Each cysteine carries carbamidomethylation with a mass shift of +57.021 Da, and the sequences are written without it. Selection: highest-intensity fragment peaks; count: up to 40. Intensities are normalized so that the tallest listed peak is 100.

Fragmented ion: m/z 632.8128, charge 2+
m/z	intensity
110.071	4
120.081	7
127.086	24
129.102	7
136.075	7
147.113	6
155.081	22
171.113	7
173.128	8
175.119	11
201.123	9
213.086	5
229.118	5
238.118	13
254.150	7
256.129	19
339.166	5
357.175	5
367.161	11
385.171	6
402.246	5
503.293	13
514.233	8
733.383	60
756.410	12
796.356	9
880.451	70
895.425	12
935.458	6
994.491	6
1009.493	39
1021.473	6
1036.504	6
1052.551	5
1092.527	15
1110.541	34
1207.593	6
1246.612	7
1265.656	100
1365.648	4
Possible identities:
- GPTEFTETLNR (0.99)
Modified residues: none | Formula: C54H85N15O20 | Calculated mass: 1263.6095 Da | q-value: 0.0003 | Neutral mass: 1263.611 Da
Fragment assignments:
120.08	imm(F)
127.09	a2+
155.08	b2+
175.12	y1+
238.12	b3-H2O+
256.13	b3+
357.18	a4+
367.16	b4-H2O+
385.17	b4+
402.25	y3+
503.29	y4+
514.23	b5-H2O+
733.38	y6+
880.45	y7+
1009.49	y8+
1092.53	y9-H2O+
1110.54	y9+
1207.59	y10+

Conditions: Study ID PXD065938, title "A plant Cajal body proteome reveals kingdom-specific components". The sample was obtained from Nicotiana benthamiana. enzyme=trypsin. Note that fragments of known charge are reported as if singly charged.